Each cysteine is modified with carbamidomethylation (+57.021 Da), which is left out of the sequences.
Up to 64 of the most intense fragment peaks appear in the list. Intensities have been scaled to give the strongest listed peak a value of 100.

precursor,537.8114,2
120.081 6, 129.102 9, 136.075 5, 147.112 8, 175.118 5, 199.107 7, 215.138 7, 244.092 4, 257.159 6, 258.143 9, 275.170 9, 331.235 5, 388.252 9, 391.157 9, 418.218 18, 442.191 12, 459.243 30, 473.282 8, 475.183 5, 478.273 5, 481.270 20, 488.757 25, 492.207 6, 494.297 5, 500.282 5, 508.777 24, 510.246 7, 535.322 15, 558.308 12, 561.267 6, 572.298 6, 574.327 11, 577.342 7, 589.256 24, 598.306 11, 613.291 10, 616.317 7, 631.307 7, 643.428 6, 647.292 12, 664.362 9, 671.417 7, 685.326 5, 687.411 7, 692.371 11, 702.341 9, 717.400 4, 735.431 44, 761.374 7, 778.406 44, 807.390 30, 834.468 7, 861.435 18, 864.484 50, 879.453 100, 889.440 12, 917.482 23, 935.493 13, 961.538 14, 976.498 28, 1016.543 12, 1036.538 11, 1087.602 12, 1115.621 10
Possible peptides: {"LPEGFVTIAK": "99%"}
Precursor mass error: -3.6 ppm
Backbone bonds with an ion: 5 of 9
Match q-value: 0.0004
Neutral mass: 1073.608 Da
Marked peaks:
120.081  imm F
129.102  y1-H2O
147.112  y1
331.235  y3
481.270  y9²⁺
735.431  y7
864.484  y8
961.538  y9

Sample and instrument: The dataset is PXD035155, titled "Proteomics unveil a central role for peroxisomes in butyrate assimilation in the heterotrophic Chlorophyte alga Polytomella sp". Source species: Polytomella sp. SAG 198.80. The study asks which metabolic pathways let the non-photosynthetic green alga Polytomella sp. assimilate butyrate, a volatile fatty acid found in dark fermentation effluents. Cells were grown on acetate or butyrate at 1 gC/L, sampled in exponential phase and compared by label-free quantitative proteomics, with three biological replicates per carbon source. The sample: strain: SAG 198.80; material: cells; medium: HBP medium with butyrate (1 gC/L); time: exponential growth phase. The protease used was trypsin. Instrument for these spectra: Q Exactive HF.